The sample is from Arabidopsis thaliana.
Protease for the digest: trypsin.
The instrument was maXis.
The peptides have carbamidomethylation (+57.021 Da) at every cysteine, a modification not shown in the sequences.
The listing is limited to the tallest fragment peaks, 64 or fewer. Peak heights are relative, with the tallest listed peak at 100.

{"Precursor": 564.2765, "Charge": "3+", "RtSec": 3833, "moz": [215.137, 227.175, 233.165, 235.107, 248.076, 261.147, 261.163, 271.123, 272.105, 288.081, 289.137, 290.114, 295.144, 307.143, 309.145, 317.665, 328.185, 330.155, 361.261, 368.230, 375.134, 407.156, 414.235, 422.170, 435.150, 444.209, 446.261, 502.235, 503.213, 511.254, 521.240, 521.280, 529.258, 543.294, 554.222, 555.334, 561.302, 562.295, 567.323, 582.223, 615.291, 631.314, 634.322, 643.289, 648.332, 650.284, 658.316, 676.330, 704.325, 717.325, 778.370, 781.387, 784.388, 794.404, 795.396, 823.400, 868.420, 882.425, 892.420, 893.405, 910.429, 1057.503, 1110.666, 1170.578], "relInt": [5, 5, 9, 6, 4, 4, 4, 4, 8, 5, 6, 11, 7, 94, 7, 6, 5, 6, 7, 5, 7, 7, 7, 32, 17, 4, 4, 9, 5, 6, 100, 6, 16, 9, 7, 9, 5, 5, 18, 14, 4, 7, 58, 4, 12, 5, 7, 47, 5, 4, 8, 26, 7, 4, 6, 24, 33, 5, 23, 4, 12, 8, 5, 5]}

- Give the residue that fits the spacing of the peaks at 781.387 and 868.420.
  The difference is 87.033, which corresponds to serine (S), residue mass 87.032.

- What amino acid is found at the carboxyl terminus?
  Residue: lysine (K).

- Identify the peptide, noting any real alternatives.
  KIGDDFFSFIVDCK - 99%

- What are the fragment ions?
  235.11 -> int(FS), 288.08 -> int(GDD), 290.11 -> y(2)-NH3, 295.14 -> int(FF), 307.14 -> y(2), 317.67 -> y(5)++, 328.19 -> int(IVD), 330.16 -> b(6)-NH3++, 375.13 -> int(VDC), 414.24 -> b(4), 422.17 -> y(3), 435.15 -> int(GDDF), 511.25 -> b(5)-H2O, 521.24 -> y(4), 529.26 -> b(5), 634.32 -> y(5), 648.33 -> a(6), 658.32 -> b(6)-H2O, 676.33 -> b(6), 781.39 -> y(6), 823.40 -> b(7), 868.42 -> y(7), 892.42 -> b(8)-H2O, 893.41 -> b(8)-NH3, 910.43 -> b(8), 1057.50 -> b(9), 1170.58 -> b(10)

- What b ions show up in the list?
  b4, b5, b6, b7, b8, b9 and b10.

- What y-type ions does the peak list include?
  y2, y3, y4, y5, y6 and y7.